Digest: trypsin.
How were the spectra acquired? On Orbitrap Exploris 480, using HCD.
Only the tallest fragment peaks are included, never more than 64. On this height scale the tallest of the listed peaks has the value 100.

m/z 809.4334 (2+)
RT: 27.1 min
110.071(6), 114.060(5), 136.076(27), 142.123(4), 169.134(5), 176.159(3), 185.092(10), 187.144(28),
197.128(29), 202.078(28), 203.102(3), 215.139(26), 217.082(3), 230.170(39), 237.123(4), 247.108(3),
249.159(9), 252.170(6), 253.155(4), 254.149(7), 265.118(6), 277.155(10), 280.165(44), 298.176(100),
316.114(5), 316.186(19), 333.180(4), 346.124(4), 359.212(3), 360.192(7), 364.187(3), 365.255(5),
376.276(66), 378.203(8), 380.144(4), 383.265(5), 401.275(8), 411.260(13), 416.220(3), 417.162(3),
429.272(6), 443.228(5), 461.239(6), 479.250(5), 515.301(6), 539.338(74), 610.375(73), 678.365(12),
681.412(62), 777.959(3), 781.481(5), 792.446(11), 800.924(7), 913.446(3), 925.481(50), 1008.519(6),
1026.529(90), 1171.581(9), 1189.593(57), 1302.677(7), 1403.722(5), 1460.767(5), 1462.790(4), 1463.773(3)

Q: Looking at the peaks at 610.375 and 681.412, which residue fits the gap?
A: A residue mass of 71.037, that of alanine (A), matches the observed gap of 71.037.

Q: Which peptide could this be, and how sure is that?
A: LTTLYTDEAAYK[TMT6plex] [0.99]

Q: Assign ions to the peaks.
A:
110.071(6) none, 114.060(5) none, 136.076(27) Imm-Y, 142.123(4) none, 169.134(5) none, 176.159(3) none, 185.092(10) TT-18 internal, 187.144(28) a2,
197.128(29) b2-18, 202.078(28) none, 203.102(3) TT internal, 215.139(26) b2, 217.082(3) TD internal, 230.170(39) tag ion, 237.123(4) YT-28 internal, 247.108(3) YT-18 internal,
249.159(9) LY-28 internal, 252.170(6) none, 253.155(4) none, 254.149(7) none, 265.118(6) YT internal, 277.155(10) LY internal, 280.165(44) none, 298.176(100) b3-18,
316.114(5) DEA internal, 316.186(19) b3, 333.180(4) none, 346.124(4) TDE internal, 359.212(3) none, 360.192(7) TLY-18 internal, 364.187(3) none, 365.255(5) none,
376.276(66) y1, 378.203(8) TLY internal, 380.144(4) YTD internal, 383.265(5) none, 401.275(8) a4, 411.260(13) b4-18, 416.220(3) none, 417.162(3) TDEA internal,
429.272(6) b4, 443.228(5) none, 461.239(6) none, 479.250(5) TTLY internal, 515.301(6) none, 539.338(74) y2, 610.375(73) y3, 678.365(12) none,
681.412(62) y4, 777.959(3) none, 781.481(5) none, 792.446(11) y5-18, 800.924(7) precursor-17(2+), 913.446(3) none, 925.481(50) y6, 1008.519(6) y7-18,
1026.529(90) y7, 1171.581(9) y8-18, 1189.593(57) y8, 1302.677(7) y9, 1403.722(5) y10, 1460.767(5) none, 1462.790(4) none, 1463.773(3) none

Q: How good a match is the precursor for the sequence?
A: Theory gives m/z 809.4323; the error is then +1.4 ppm.

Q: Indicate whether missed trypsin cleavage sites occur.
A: Missed sites: 0.

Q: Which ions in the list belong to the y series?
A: y1, y2, y3, y4, y6, y7, y8, y9 and y10.